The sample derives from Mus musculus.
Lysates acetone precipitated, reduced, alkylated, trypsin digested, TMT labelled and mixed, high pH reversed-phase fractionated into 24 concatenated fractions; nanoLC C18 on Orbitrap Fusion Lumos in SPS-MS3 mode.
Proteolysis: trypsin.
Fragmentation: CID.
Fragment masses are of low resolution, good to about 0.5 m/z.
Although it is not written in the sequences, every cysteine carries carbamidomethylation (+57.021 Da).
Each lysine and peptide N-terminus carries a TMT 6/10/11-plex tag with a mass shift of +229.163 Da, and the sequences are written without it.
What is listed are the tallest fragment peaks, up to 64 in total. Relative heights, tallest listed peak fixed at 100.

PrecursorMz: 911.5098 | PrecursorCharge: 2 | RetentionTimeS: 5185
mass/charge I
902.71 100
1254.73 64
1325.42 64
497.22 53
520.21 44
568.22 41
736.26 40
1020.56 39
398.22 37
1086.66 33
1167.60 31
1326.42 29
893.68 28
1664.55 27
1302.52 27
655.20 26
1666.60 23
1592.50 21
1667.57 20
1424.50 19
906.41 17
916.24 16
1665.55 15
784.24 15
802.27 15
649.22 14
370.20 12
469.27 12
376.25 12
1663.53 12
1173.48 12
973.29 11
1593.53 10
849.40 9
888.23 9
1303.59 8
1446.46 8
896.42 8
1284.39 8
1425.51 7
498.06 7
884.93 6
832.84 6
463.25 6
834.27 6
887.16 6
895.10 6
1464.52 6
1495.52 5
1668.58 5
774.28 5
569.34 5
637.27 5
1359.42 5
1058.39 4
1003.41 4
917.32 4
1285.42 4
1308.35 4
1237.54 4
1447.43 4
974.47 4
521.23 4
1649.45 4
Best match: PAVASFNGLSEGSK (confidence 0.99)
Formula: C75[13C]8H134N18[15N]2O25; Calculated monoisotopic mass: 1821.0038 Da; Share of listed intensity explained: 81%; Cleavages seen: 13 of 13; Protein match: Microtubule-associated protein 1B (Map1b, P14873); Location: 1174-1187; Taxon: Mus musculus; Order not fixed by the main ion series: none
Annotation: 370.20 -> a2, 376.25 -> y1, 398.22 -> b2, 463.25 -> y2, 469.27 -> a3, 497.22 -> b3, 498.06 -> b3 isotope, 520.21 -> y3, 521.23 -> y3 isotope, 568.22 -> b4, 569.34 -> b4 isotope, 637.27 -> b5-H2O, 649.22 -> y4, 655.20 -> b5, 736.26 -> y5, 774.28 -> a6, 784.24 -> b6-H2O, 802.27 -> b6, 849.40 -> y6, 888.23 -> y7-H2O or a7, 902.71 -> precursor-H2O²⁺, 906.41 -> y7, 916.24 -> b7, 917.32 -> b7 isotope, 973.29 -> b8, 974.47 -> b8 isotope, 1003.41 -> y8-NH3, 1020.56 -> y8, 1058.39 -> a9, 1086.66 -> b9, 1167.60 -> y9, 1173.48 -> b10, 1237.54 -> y10-NH3, 1254.73 -> y10, 1284.39 -> b11-H2O, 1302.52 -> b11, 1303.59 -> b11 isotope, 1325.42 -> y11, 1326.42 -> y11 isotope, 1359.42 -> b12, 1424.50 -> y12, 1425.51 -> y12 isotope, 1446.46 -> b13, 1447.43 -> b13 isotope, 1495.52 -> y13